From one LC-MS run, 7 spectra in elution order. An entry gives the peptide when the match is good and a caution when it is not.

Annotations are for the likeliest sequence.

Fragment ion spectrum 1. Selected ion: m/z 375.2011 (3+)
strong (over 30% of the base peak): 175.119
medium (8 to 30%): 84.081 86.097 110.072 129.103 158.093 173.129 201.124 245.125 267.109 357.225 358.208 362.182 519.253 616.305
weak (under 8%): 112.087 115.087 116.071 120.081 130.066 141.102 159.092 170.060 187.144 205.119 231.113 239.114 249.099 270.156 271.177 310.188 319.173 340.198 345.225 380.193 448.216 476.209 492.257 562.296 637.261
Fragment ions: 175.12 -> y1, 319.17 -> y3, 448.22 -> y4, 519.25 -> y5, 616.31 -> y6, 267.11 -> b2, 380.19 -> b3, 158.09 -> y1-NH3, 245.13 -> y2-NH3, 249.10 -> b2-H2O, 362.18 -> b3-H2O, 239.11 -> a2, 562.30 -> p^2+, 84.08 -> immonium K-NH3, 86.10 -> immonium L/I, 110.07 -> immonium H, 112.09 -> immonium R-NH3
Matches: {"HELKPAEGSR": "very high, 99%"}

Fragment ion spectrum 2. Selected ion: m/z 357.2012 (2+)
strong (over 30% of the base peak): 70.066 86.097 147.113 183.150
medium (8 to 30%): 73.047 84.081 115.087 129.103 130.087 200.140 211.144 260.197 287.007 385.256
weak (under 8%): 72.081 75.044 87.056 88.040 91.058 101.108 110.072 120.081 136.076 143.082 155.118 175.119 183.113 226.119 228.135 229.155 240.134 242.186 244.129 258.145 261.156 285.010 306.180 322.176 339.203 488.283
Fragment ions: -
Matches: not identified

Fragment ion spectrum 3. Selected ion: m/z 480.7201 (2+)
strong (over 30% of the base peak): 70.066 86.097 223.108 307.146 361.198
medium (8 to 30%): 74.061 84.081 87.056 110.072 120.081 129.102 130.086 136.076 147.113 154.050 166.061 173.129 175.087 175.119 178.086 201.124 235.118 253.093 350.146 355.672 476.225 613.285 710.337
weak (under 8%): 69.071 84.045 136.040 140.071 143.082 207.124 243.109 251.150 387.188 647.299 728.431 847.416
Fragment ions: 175.12 -> y1, 361.20 -> y2, 476.23 -> y3, 613.29 -> y4, 307.15 -> y4^2+, 710.34 -> y5, 355.67 -> y5^2+, 243.11 -> b4^2+, 223.11 -> a2, 207.12 -> int. PH-CO, 235.12 -> int. PH, 253.09 -> int. HD, 350.15 -> int. PHD, 70.07 -> immonium P, 110.07 -> immonium H, 136.08 -> immonium Y
Matches: {"SYPHDWR": "very high, 98%"}

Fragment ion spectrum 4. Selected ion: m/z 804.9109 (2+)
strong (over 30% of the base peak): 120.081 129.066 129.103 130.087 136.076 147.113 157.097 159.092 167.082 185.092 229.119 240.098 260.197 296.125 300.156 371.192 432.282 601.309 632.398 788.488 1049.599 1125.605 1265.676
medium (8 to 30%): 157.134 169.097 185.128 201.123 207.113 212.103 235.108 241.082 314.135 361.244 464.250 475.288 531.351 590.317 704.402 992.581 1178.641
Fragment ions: 147.11 -> y1, 260.20 -> y2, 361.24 -> y3, 432.28 -> y4, 531.35 -> y5, 632.40 -> y6, 788.49 -> y8, 992.58 -> y10, 1049.60 -> y11, 1178.64 -> y12, 1265.68 -> y13, 129.10 -> y1-H2O, 130.09 -> y1-NH3, 296.13 -> int. PSE-H2O, 314.14 -> int. PSE, 120.08 -> immonium F
Matches: {"GGMPSEGGFGVTVATLK via the M+1 peak": "very high, 98%"}

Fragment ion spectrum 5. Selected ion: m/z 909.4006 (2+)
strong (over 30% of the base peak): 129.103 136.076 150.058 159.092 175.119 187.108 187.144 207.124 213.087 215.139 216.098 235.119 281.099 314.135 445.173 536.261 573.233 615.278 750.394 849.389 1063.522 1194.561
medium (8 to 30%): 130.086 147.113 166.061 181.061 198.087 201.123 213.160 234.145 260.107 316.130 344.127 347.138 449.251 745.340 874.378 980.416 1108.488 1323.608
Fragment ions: 150.06 -> y1, 281.10 -> y2, 215.14 -> b2, 449.25 -> b4, 750.39 -> b7, 1063.52 -> b10, 1194.56 -> b11, 187.14 -> a2, 314.14 -> int. PTD, 347.14 -> int. MQS, 445.17 -> int. PTDM, 536.26 -> int. PHPGF, 573.23 -> int. PTDMQ, 615.28 -> int. PGFPTD
Matches: {"TLPHPGFPTDMQSQMM": "high, 90%"}

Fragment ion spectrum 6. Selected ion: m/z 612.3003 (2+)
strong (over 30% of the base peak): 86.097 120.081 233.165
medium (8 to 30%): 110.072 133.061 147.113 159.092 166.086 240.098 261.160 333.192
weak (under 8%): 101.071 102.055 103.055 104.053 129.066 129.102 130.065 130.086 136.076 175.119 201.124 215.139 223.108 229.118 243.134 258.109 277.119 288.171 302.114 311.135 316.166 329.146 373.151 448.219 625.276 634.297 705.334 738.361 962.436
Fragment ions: 147.11 -> y1, 333.19 -> y2, 448.22 -> y3, 634.30 -> y4, 705.33 -> y5, 962.44 -> y7, 261.16 -> b2, 129.10 -> y1-H2O, 130.09 -> y1-NH3, 316.17 -> y2-NH3, 233.17 -> a2, 215.14 -> int. LE-CO, 240.10 -> int. EQ-H2O, 243.13 -> int. LE, 258.11 -> int. EQ, 302.11 -> int. WD, 311.14 -> int. EQA-H2O, 329.15 -> int. EQA, 373.15 -> int. AWD, 86.10 -> immonium L/I, 101.07 -> immonium Q, 102.06 -> immonium E, 120.08 -> immonium F, 159.09 -> immonium W
Matches: {"FLEQAWDWK via the M+1 peak": "very high, 99%"}

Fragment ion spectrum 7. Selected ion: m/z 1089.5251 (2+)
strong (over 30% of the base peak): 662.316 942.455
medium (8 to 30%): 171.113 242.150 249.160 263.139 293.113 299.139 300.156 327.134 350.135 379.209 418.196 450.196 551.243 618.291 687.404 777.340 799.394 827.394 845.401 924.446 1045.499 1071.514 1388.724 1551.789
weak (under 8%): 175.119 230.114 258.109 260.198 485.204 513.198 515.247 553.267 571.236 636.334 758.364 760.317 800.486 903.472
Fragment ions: 260.20 -> y2, 687.40 -> y6, 800.49 -> y7, 1388.72 -> y13, 1551.79 -> y14, 171.11 -> b2, 300.16 -> b3
Matches: {"IGEYYYGSDDTLIEQAVIK via the M+1 peak": "high, 90%"}

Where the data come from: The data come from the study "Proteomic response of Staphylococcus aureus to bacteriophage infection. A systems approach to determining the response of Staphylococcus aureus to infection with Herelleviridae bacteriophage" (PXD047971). The sample under study is from Staphylococcus aureus. Cells were lysed with lysostaphin and deoxycholate, reduced with TCEP, alkylated with chloroacetamide, precipitated with chloroform-methanol, digested with trypsin and desalted on C18. Analysis was by nanoLC reversed-phase C18 on a Q Exactive HF-X with nano-ESI. Experimental condition: strain: SA191REV (sequence type 239); material: cells; medium: LB. The protease here was trypsin.